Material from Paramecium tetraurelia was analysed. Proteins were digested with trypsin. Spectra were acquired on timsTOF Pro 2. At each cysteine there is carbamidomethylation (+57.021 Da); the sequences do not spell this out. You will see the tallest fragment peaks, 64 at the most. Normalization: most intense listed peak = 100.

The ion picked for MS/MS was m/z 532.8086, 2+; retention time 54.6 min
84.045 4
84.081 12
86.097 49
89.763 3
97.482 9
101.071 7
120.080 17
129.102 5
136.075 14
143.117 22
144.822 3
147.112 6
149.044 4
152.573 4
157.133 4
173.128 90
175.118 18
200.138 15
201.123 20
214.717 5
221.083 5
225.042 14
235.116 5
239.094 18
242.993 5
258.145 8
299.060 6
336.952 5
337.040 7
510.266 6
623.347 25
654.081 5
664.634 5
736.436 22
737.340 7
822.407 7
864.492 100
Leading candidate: TVGAIITSFR
How sure: 0.99
Also possible: none
Theoretical neutral mass: 1063.6026 Da; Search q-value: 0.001; Taxon: Paramecium tetraurelia; Order not shown by the fragments: T1-V2, T7-F9
Peaks accounted for:
84.045 4 ?
84.081 12 ?
86.097 49 Imm-L/I
89.763 3 ?
97.482 9 ?
101.071 7 ?
120.080 17 Imm-F
129.102 5 ?
136.075 14 ?
143.117 22 ?
144.822 3 ?
147.112 6 ?
149.044 4 ?
152.573 4 ?
157.133 4 ?
173.128 90 a(2)+
175.118 18 y(1)+
200.138 15 ?
201.123 20 b(2)+
214.717 5 ?
221.083 5 ?
225.042 14 ?
235.116 5 ?
239.094 18 ?
242.993 5 ?
258.145 8 b(3)+
299.060 6 ?
336.952 5 ?
337.040 7 ?
510.266 6 y(4)+
623.347 25 y(5)+
654.081 5 ?
664.634 5 ?
736.436 22 y(6)+
737.340 7 ?
822.407 7 ?
864.492 100 y(8)+